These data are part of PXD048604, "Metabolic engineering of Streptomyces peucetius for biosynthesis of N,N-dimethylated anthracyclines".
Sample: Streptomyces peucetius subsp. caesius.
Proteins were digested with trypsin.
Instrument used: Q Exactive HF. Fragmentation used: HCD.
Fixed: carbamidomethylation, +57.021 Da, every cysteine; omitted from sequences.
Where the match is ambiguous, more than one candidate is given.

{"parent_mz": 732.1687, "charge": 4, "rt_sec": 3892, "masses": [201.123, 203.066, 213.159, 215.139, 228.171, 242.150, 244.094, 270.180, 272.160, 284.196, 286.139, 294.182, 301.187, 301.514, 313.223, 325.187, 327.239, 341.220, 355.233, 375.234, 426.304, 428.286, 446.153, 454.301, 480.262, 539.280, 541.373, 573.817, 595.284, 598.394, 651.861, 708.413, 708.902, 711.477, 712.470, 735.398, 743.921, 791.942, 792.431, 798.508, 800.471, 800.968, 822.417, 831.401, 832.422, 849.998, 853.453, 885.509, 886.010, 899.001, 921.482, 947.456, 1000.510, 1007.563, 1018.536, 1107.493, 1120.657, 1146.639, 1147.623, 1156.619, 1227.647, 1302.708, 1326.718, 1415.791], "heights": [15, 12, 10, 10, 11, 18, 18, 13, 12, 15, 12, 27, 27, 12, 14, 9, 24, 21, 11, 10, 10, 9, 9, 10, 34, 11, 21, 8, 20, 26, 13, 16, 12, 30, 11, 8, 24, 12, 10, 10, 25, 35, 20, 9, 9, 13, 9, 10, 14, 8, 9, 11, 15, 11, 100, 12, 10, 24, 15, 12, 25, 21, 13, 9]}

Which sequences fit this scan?
#1 KVVTLGLSDQDAVLALGVKPVGAVDWFK (confidence 0.99)

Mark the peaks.
mz,ion
294.182,y2 +FK
480.262,y3 +W
595.284,y4 +D
822.417,y7 +GAV
921.482,y8 +V
1018.536,y9 +P
1146.639,y10 +K
573.817,y10(2+)
1302.708,y12 +GV
651.861,y12(2+)
1415.791,y13 +L
708.413,y13(2+)
743.921,y14(2+) +A
800.471,y15(2+) +L
849.998,y16(2+) +V
885.509,y17(2+) +A
228.171,b2 +KV
327.239,b3 +V
428.286,b4 +T
541.373,b5 +L
598.394,b6 +G
711.477,b7 +L
798.508,b8 +S
1156.619,b11 +DQD
1227.647,b12 +A
1326.718,b13 +V
1000.510,y9-H2O
735.398,y14-NH3(2+)
791.942,y15-NH3(2+)
201.123,internal VT
203.066,internal SD
213.159,internal VL
215.139,internal TL
242.150,internal ALG
244.094,internal DQ
270.180,internal LGV
272.160,internal TLG
284.196,internal LGL
286.139,internal DAV
325.187,internal PVGA
341.220,internal ALGV
355.233,internal AVLA
446.153,internal SDQD
539.280,internal PVGAVD
800.968,y15(2+) iso1
886.010,y17(2+) iso1

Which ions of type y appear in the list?
y2, y3, y4, y7, y8, y9, y10, y12, y13, y14, y15, y16 and y17.